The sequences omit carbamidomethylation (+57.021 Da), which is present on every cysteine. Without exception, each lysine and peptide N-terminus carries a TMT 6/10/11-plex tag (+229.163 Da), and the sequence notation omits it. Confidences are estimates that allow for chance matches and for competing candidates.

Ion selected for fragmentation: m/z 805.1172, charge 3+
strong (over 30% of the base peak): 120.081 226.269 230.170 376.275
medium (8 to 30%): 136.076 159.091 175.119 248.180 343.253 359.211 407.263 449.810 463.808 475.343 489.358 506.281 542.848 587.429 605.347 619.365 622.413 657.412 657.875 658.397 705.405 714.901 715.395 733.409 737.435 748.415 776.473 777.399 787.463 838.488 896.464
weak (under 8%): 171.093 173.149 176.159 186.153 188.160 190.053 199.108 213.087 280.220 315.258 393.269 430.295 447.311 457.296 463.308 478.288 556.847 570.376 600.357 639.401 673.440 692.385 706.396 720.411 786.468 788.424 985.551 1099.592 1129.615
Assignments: 120.081 [F immonium], 159.091 [W immonium], 230.170 [intact tag], 376.275 [y1], 407.263 [b3²⁺], 463.808 [b4²⁺], 475.343 [y2], 556.847 [b5²⁺], 587.429 [b1], 600.357 [b6²⁺], 622.413 [y3], 657.875 [b7²⁺], 706.396 [b8-NH3²⁺], 714.901 [b8²⁺], 720.411 [y4-NH3], 737.435 [y4], 788.424 [b9²⁺], 838.488 [y5], 896.464 [b11²⁺], 985.551 [y6], 1099.592 [y7]
Top hit: KPELWSDNFTDFVK
Probability: 99%
Modified residues: only the fixed ones | Theoretical neutral mass: 2412.3298 Da | Intensity explained: 47% | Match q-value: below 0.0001 | From protein: Serine/threonine-protein kinase 4 (STK4, Q13043) | Protein's organism: Homo sapiens | Measured neutral mass: 2412.330 Da

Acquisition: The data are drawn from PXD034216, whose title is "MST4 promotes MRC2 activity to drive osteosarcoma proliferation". The sample was prepared from Homo sapiens. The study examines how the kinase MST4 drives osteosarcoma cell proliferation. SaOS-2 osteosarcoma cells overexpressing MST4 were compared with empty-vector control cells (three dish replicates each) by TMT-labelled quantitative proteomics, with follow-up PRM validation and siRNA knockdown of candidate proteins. Digestion: trypsin. Acquired on Orbitrap Fusion with HCD.